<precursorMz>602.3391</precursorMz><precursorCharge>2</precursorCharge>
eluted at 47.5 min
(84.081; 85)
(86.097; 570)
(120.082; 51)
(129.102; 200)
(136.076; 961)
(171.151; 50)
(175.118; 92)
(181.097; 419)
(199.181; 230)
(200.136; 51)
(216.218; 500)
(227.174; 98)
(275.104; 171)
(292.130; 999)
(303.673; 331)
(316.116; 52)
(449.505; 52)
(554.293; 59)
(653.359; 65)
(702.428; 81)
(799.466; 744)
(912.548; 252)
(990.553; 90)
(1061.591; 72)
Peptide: YQLPVASAQVK
Chance of being right: 0.90
Not ruled out: -
Modified residues: none; Explained intensity: 66%; Bond coverage: 3 of 10; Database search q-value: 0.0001; Protein match: 3-phosphoshikimate 1-carboxyvinyltransferase (aroA, A0AAX1K4J6)
Assigned peaks: 84.08 (imm(K-NH3)), 86.10 (imm(L/I)), 129.10 (y1-H2O), 136.08 (imm(Y)), 275.10 (b2-NH3), 292.13 (b2), 554.29 (int. PVASAQ), 702.43 (y7), 799.47 (y8), 912.55 (y9)

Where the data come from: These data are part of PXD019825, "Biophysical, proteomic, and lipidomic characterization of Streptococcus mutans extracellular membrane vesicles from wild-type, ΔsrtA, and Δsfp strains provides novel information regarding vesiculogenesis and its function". The sample under study is from Streptococcus mutans serotype C. The sample: material: cytoplasmic membrane; medium: Terleckyj defined medium; genotype: wild type. Enzymatic digestion was performed using trypsin. Acquisition instrument: Q Exactive HF.